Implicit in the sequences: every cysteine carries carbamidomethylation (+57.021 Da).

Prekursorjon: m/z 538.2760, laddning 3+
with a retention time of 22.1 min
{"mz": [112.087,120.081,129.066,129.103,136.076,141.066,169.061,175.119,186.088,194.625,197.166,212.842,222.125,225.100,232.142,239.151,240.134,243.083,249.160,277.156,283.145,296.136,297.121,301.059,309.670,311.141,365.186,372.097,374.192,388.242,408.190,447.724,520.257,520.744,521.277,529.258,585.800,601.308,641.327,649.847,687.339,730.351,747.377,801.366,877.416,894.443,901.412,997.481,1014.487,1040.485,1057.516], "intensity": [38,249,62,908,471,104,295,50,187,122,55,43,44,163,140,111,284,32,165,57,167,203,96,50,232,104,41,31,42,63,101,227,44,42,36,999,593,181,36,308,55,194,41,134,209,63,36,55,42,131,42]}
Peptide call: EGQKIYFETERGR - almost certain
Calculated monoisotopic mass: 1611.8005 Da; Precursor mass error: +3.5 ppm; Cleavages seen: 9 of 12; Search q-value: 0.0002; Protein: Cold-shock DNA-binding protein family (SAMN04488557_2673, A0A1I7NPY7); Position in protein: 44-56; Stretches of unproven order: E1-Q3, T9-E10
Matched peaks: y8(2+) at 529.258, y9(2+) at 585.800, imm. Y at 136.076, y10(2+) at 649.847, b2-H2O at 169.061, imm. F at 120.081, y5(2+) at 309.670, y7(2+) at 447.724, y7-NH3 at 877.416, y6-NH3 at 730.351, int GQ at 186.088, y5-NH3 at 601.308, int YF-CO at 283.145, int IY-CO at 249.160, y2 at 232.142, y8-NH3 at 1040.485, y3(2+) at 194.625, int YF at 311.141, b3-H2O at 297.121, y7 at 894.443, y3 at 388.242, int IY at 277.156, y1 at 175.119, y8-H2O(2+) at 520.257, y8-NH3(2+) at 520.744, y8 at 1057.516, y6(2+) at 374.192, y6 at 747.377, y6-H2O(2+) at 365.186, imm. R-NH3 at 112.087

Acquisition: Species sampled: Hyphomicrobium sp. MC8b. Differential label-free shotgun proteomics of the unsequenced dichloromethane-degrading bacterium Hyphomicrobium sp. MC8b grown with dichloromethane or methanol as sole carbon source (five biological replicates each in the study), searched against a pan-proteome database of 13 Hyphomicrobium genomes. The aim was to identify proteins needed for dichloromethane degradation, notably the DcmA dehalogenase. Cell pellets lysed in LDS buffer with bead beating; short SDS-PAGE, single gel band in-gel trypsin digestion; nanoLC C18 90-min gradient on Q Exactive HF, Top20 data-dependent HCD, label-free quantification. Sample conditions: strain: MC8b; material: cells; medium: mineral minimal medium; time: exponential phase; genome: PRJEB40967. Protein digestion was performed with trypsin. Data were collected on Q Exactive HF.